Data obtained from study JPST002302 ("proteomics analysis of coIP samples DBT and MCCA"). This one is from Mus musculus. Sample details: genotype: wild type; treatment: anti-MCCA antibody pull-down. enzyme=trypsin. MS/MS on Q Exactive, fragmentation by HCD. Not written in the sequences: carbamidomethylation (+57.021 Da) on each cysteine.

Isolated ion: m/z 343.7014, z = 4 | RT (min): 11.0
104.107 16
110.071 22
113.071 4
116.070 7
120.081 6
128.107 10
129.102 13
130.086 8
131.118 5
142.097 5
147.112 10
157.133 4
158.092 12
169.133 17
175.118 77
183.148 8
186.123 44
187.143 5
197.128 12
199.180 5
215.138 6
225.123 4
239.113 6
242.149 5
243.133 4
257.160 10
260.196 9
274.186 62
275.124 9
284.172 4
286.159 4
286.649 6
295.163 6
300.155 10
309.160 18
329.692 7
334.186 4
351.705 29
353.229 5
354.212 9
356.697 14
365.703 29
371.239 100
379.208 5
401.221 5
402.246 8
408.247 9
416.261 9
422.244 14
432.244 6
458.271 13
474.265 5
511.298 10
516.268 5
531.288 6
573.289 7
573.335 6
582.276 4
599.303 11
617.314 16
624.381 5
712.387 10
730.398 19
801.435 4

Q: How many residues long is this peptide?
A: A total of 12 residues.

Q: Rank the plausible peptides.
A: IQHHTLLASPVR (confidence 99%)

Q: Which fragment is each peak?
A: 110.071 [H immonium] | 158.092 [y1-NH3] | 169.133 [PV-CO internal] | 175.118 [y1] | 186.123 [y3 2+] | 187.143 [TL-CO internal] | 197.128 [PV internal] | 215.138 [TL internal] | 225.123 [b2-NH3] | 239.113 [HT internal] | 242.149 [b2] | 257.160 [y2-NH3] | 274.186 [y2] | 275.124 [HH internal] | 300.155 [b5-H2O 2+] | 309.160 [b5 2+] | 353.229 [y3-H2O] | 354.212 [y3-NH3] | 356.697 [b6-H2O 2+] | 365.703 [b6 2+] | 371.239 [y3] | 379.208 [b3] | 422.244 [b7 2+] | 458.271 [y4] | 511.298 [y5-H2O] | 516.268 [b4] | 599.303 [b5-H2O] | 617.314 [b5] | 624.381 [y6-H2O] | 712.387 [b6-H2O] | 730.398 [b6]